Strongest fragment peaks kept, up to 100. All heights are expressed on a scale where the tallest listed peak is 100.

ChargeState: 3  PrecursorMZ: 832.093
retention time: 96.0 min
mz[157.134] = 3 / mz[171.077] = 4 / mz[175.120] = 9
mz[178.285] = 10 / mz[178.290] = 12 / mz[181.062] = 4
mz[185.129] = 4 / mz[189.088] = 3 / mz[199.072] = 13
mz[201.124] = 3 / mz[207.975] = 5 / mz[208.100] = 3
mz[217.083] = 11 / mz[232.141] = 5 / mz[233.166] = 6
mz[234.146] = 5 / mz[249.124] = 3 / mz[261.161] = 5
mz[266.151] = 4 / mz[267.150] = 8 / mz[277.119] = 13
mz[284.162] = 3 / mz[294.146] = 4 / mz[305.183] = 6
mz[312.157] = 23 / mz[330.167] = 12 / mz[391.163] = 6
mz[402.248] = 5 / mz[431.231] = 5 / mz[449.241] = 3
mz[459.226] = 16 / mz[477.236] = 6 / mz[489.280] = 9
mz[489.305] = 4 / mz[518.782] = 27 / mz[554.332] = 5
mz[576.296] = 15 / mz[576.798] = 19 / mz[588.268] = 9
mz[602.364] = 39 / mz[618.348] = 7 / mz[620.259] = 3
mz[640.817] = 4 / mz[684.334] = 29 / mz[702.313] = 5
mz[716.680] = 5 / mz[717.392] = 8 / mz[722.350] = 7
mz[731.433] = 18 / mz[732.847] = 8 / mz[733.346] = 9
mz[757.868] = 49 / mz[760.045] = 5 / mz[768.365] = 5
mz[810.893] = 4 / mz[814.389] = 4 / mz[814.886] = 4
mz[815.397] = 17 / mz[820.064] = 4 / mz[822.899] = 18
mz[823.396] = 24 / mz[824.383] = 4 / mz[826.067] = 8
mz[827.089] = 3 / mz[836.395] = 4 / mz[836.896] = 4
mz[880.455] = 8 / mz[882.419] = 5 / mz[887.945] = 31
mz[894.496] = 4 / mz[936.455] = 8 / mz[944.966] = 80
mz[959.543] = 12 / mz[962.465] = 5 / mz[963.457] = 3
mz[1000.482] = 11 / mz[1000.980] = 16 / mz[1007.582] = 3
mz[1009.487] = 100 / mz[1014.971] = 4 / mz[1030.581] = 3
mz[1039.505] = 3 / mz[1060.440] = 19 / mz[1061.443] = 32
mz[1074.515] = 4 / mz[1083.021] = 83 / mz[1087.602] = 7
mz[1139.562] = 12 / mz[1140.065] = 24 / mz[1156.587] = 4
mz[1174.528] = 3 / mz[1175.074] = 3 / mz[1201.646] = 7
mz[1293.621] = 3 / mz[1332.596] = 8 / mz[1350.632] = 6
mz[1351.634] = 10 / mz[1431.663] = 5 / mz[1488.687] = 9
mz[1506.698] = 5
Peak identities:
157.134: a2
185.129: b2
201.124: y4-NH3(2+)
234.146: y2
305.183: y3
489.305: y5
554.332: b7
618.348: y6
731.433: y7
959.543: y9
962.465: y18-NH3(2+)
1030.581: y10
1083.021: y21-NH3(2+)
1087.602: y11
1201.646: y12
1293.621: b13
Call: ALAGAGLTC[+57.0215]TTFENGAEVLEALASK
P(correct): 99%
Next best: -
Mods: carbamidomethylation on C9
Matched intensity: 15%
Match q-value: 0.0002
Stretches of unproven order: A1-L2, A3-L7, T8-E13, E17-V18, A21-L22, S24-K25

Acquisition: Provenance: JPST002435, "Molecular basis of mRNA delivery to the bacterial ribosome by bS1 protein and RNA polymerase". Taxon: Escherichia coli. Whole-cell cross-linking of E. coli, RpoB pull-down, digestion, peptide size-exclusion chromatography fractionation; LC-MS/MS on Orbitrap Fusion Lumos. Recorded for this sample: fraction: peptide SEC fraction 8. Digested with trypsin. Instrument: Orbitrap Fusion Lumos (fragmentation by HCD).